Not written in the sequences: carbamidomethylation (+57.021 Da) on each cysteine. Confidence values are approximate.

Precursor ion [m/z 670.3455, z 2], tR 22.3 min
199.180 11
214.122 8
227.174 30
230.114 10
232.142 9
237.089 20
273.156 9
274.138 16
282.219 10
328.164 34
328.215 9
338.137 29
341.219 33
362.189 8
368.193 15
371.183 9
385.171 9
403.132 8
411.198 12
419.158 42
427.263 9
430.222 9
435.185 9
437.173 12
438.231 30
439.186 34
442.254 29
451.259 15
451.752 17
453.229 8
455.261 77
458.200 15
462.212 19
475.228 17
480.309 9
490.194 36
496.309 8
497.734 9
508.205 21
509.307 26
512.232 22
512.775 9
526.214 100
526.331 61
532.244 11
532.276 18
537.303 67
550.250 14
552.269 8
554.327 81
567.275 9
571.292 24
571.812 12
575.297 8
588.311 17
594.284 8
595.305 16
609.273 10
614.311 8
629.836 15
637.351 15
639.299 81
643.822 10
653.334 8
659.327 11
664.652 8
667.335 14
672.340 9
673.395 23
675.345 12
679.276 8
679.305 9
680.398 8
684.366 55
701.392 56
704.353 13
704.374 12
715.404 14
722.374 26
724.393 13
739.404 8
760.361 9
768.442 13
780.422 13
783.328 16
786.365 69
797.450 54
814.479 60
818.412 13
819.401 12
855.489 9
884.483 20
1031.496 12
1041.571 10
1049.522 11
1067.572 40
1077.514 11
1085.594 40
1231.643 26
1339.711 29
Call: LLNNVFLSTTM[Oxidation]A
How sure: 0.99
Also possible: -
Molecular formula: C59H98N14O19S; Monoisotopic mass: 1338.6853 Da; Precursor mass error: -6.6 ppm; Backbone bonds with an ion: 9 of 11; Protein match: Outer membrane autotransporter barrel domain protein (Amuc_0687, B2UPY9); Protein positions: 631-642; Cleavage: one end was not made by the enzyme; Residues whose order the peaks leave open: M11-A12
Fragment matches: 237.089: y2, 338.137: y3, 439.186: y4, 526.214: y5, 639.299: y6, 786.365: y7, 227.174: b2, 341.219: b3, 455.261: b4, 554.327: b5, 701.392: b6, 814.479: b7, 274.138: y3-CH4SO, 508.205: y5-H2O, 575.297: y6-CH4SO, 1049.522: y10-CH4SO, 438.231: b4-NH3, 537.303: b5-NH3, 684.366: b6-NH3, 797.450: b7-NH3, 884.483: b8-NH3, 1085.594: b10-H2O, 199.180: a2, 427.263: a4, 526.331: a5, 475.228: internal-NNVF

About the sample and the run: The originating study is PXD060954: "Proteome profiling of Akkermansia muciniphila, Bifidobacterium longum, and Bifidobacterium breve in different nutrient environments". The sample derives from Akkermansia muciniphila ATCC BAA-835. Conditions of this sample: strain: ATCC BAA-835; treatment: monoculture; medium: BHI base medium; material: cell pellet; time: 24 h. The digesting enzyme was trypsin. Instrument = timsTOF Pro.